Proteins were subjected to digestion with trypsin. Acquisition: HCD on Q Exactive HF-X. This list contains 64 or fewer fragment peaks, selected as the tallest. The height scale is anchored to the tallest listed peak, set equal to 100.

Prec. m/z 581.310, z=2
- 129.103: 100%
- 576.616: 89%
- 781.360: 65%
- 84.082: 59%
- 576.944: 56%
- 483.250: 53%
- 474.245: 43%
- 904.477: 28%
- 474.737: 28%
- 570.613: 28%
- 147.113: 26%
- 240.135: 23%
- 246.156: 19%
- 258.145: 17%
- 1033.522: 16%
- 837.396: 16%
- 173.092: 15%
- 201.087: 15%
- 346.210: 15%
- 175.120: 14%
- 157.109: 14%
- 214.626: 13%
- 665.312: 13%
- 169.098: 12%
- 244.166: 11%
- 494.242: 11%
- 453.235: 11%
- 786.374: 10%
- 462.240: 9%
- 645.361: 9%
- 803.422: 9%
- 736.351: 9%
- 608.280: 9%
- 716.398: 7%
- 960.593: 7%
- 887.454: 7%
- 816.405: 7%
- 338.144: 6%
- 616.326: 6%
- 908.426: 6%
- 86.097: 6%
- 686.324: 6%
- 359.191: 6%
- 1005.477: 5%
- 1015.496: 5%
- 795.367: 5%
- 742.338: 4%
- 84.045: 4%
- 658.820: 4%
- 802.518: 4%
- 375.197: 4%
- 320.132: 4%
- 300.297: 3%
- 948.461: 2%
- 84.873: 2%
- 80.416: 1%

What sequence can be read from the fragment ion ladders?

Precursor at m/z 581.310 and 2+, hence neutral mass 1160.605 Da.

Starting from water plus a proton (19.018), the y series reads from the C-terminus:
y1 147.113: +128.095 = K
y3 346.210: +199.097 = maybe A + Q; order not shown
y(n) 645.361: +299.151 = maybe L/I + W; order not shown
y(n) 716.398: +71.037 = A
y(n) 803.422: +87.024 = S
y(n) 904.477: +101.055 = T
y(n) 1033.522: +129.045 = E
From the end of the y ladder to the whole peptide (MH+): 128.09 = K

Starting from a proton (1.007), the b series reads from the N-terminus:
b2 258.145: +257.138 = maybe E + K, or R + T; order not shown
b3 359.191: +101.046 = T
b(n) 616.326: +257.135 = maybe A + W, or E + K, or R + T; order not shown
b(n) 816.405: +200.079 = maybe A + E, or C + P; order not shown
b(n) 887.454: +71.049 = A
b(n) 1015.496: +128.042 = Q
Final b -> MH+ less water: 128.11 = K

From b 616.326, y 645.361 and the neutral mass: 99.07 = V

Together the steps give KETSAV<200.079>AQK, with each open stretch written as its mass.

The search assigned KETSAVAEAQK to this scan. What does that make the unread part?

200.079 Da is AE, whose residues add up to 200.080.
Whole peptide: calculated 1160.604 Da, measured 1160.605.

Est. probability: 99%
Annotation:
| m/z | ion |
|---|---|
| 84.045 | imm(E-H2O) |
| 84.082 | imm(K-NH3) |
| 129.103 | y1-H2O |
| 147.113 | y1 |
| 240.135 | b2-H2O |
| 258.145 | b2 |
| 346.210 | y3 |
| 359.191 | b3 |
| 616.326 | b6 |
| 645.361 | y6 |
| 716.398 | y7 |
| 803.422 | y8 |
| 816.405 | b8 |
| 887.454 | b9 |
| 904.477 | y9 |
| 1015.496 | b10 |
| 1033.522 | y10 |